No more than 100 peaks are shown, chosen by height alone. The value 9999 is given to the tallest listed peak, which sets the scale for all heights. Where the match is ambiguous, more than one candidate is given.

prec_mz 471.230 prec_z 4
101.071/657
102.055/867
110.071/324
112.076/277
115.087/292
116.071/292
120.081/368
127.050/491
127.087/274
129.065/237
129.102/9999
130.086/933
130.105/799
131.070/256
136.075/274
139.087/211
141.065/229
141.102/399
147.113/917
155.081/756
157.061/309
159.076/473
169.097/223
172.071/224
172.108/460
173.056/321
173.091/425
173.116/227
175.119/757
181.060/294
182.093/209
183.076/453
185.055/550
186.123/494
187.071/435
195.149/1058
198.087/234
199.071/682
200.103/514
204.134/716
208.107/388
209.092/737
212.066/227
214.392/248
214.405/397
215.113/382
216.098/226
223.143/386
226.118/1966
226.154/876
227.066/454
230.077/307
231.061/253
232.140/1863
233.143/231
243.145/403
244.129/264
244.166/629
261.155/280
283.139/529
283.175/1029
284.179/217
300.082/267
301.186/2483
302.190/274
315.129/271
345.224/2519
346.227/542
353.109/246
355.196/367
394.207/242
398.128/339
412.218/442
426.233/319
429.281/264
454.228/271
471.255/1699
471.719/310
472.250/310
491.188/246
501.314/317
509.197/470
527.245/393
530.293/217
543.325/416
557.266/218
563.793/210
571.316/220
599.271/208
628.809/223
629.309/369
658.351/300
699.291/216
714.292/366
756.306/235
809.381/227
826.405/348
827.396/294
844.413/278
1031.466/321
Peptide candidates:
- (+26.02)-EEDNNKPGKEDGNKPGK: 0.40
- none of these: 0.60
Fragment matches: y1-18 at 129.10; y3 at 301.19; y3-18 at 283.18; y1-17 at 130.09; y1 at 147.11; immonium E at 102.06; y1-18 M+1 at 130.11; y2 at 204.13; y2-18 at 186.12; y5 at 543.33; y8-18 at 826.41; y8 at 844.41; y3 M+1 at 302.19; y4 at 429.28; y3-18 M+1 at 284.18; y11^2 at 563.79

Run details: The sample material stems from Mus musculus. Experimental condition: strain: Fh1fl/fl cell line; material: cells; genotype: wild type (Fh1 floxed); treatment: normal IgG pull-down; time: 48 hours culture; extract: RIME immunoprecipitation, on-bead tryptic digest. Proteolytic enzyme: trypsin. Peptides were fragmented with HCD and the spectra were recorded on Q Exactive HF.